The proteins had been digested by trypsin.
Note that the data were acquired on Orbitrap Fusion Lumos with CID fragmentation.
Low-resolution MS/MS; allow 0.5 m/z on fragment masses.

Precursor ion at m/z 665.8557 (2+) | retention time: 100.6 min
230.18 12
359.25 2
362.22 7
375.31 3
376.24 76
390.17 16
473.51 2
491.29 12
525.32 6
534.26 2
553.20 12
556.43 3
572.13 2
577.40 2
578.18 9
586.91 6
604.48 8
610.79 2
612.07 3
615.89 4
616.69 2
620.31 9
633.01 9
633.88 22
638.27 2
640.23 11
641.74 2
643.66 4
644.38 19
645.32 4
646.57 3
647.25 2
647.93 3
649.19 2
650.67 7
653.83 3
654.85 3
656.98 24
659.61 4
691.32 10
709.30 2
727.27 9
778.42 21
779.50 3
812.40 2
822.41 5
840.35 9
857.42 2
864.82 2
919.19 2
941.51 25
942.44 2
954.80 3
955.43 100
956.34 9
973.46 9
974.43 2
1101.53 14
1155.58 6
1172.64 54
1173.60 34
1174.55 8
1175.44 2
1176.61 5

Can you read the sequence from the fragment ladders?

Precursor m/z 665.8557, charge 2+, neutral mass 1329.697 Da.

y ladder, read from the C-terminal end, beginning with water plus a proton (19.018):
y1 376.24: +357.22 = K(+229.16)
y2 491.29: +115.05 = D
y3 604.48: +113.19 = L/I
y4 691.32: +86.84 = S
y5 778.42: +87.10 = S
y6 941.51: +163.09 = Y
Beyond the last y ion, up to the whole peptide (MH+): 389.19 = C(+57.02) with the terminal +229.16

b series, read from the N-terminus, beginning at a proton (1.007):
b1 390.17: +389.16 = C(+57.02) with the terminal +229.16
b2 553.20: +163.03 = Y
b3 640.23: +87.03 = S
b4 727.27: +87.04 = S
b5 840.35: +113.08 = L/I
b6 955.43: +115.08 = D
Subtract the last b ion from the whole peptide (MH+, less water): 357.26 = K(+229.16)

Peptide: [+229.1629]-C[+57.0215]YSSIDK[+229.1629] | calculated mass: 1329.700 Da. The ladders do not distinguish L from I.

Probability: 0.99
Annotation: 359.25 is y1-NH3 | 362.22 is a1 | 376.24 is y1 | 390.17 is b1 | 491.29 is y2 | 525.32 is a2 | 553.20 is b2 | 604.48 is y3 | 640.23 is b3 | 656.98 is precursor-H2O^2 | 691.32 is y4 | 709.30 is b4-H2O | 727.27 is b4 | 778.42 is y5 | 779.50 is y5 isotope | 822.41 is b5-H2O | 840.35 is b5 | 941.51 is y6 | 942.44 is y6 isotope | 955.43 is b6 | 956.34 is b6 isotope